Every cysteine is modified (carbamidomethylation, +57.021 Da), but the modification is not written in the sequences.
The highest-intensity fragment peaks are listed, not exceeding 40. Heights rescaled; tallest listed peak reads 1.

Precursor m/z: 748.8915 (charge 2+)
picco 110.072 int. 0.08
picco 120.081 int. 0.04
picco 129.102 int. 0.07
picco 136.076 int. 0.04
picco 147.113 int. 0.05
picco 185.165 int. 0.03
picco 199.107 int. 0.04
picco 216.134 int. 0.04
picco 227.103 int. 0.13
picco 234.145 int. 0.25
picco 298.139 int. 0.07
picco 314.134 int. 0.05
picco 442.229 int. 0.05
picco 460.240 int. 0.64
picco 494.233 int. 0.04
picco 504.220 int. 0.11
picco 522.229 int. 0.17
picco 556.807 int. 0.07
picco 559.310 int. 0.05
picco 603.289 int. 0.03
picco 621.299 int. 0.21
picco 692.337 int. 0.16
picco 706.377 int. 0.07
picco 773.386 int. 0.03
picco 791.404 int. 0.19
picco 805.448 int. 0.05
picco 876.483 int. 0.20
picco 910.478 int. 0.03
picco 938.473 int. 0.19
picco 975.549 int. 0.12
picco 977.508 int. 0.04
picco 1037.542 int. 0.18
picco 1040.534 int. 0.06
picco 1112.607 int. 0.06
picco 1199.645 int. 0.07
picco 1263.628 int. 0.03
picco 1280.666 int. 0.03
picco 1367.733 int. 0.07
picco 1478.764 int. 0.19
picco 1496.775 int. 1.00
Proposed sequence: [Formyl]-TPASHVAVFVPESK (prob. 0.65); else T[Formyl]PASHVAVFVPESK (prob. 0.20)
Localization is not certain.
What each peak is under the best match:
- 147.11: y_1
- 234.15: y_2
- 460.24: y_4
- 559.31: y_5
- 706.38: y_6
- 805.45: y_7
- 876.48: y_8
- 975.55: y_9
- 1112.61: y_10
- 556.81: y_10(2+)
- 1199.65: y_11
- 1367.73: y_13
- 227.10: b_2
- 298.14: b_3
- 522.23: b_5
- 621.30: b_6
- 692.34: b_7
- 791.40: b_8
- 938.47: b_9
- 1037.54: b_10
- 1263.63: b_12
- 129.10: y_1-H2O
- 216.13: y_2-H2O
- 442.23: y_4-H2O
- 504.22: b_5-H2O
- 603.29: b_6-H2O
- 773.39: b_8-H2O
- 199.11: a_2
- 494.23: a_5
- 910.48: a_9
- 1496.78: p
- 314.13: PES internal
- 110.07: immonium H
- 120.08: immonium F

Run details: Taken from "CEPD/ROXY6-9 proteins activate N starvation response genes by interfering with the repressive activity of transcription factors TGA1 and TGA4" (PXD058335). The sample was sourced from Arabidopsis thaliana. Experimental condition: strain: Col-0; material: root; treatment: biotin 150 µM, 1 h; extract: streptavidin pull-down of biotinylated proteins. Proteins were digested with trypsin. Spectra were acquired on Q Exactive HF. Peaks come from MaxQuant's processed lists, in which most multiply charged fragments are given as 1+.